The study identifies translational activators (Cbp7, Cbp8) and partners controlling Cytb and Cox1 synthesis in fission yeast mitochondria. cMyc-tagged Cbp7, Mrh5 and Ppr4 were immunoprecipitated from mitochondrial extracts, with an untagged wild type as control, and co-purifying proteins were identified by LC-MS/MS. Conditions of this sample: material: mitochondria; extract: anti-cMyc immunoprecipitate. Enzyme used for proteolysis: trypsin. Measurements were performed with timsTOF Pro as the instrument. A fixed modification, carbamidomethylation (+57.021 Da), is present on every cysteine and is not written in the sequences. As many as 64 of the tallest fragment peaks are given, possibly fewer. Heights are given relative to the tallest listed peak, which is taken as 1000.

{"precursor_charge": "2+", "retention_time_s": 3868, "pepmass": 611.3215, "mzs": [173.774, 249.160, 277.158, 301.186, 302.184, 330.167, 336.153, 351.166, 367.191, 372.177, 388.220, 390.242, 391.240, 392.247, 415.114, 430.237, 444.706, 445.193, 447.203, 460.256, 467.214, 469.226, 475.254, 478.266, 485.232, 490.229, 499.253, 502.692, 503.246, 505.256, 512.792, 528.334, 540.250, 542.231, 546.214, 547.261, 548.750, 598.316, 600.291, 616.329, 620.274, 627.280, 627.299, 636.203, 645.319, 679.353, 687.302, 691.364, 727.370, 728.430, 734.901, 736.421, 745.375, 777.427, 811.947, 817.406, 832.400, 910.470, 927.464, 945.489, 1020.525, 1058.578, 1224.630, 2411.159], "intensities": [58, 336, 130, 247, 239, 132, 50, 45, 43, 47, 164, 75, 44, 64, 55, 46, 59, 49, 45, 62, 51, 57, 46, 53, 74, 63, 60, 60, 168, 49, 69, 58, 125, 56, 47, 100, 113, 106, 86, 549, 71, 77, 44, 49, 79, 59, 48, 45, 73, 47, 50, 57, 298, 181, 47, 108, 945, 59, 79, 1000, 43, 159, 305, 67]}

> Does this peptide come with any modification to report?
No.

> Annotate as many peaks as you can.
301.186 = y3+ +PGK, 388.220 = y4+ +S, 503.246 = y5+ +D, 616.329 = y6+ +L, 745.375 = y7+ +E, 832.400 = y8+ +S, 945.489 = y9+ +L, 1058.578 = y10+ +I, 277.158 = b2+ +YI, 390.242 = b3+ +L, 485.232 = y5-H2O+, 598.316 = y6-H2O+, 727.370 = y7-H2O+, 927.464 = y9-H2O+, 249.160 = a2+, 330.167 = LSE internal, 445.193 = SELD internal

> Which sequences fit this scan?
YILSELDSPGK (very strong)

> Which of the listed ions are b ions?
b2 and b3.

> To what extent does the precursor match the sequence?
Theoretical m/z 611.3217; mass error -0.3 ppm.

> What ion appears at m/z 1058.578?
At m/z 1058.578: y10+, corresponding to the last 10 residues (ILSELDSPGK), charge 1+.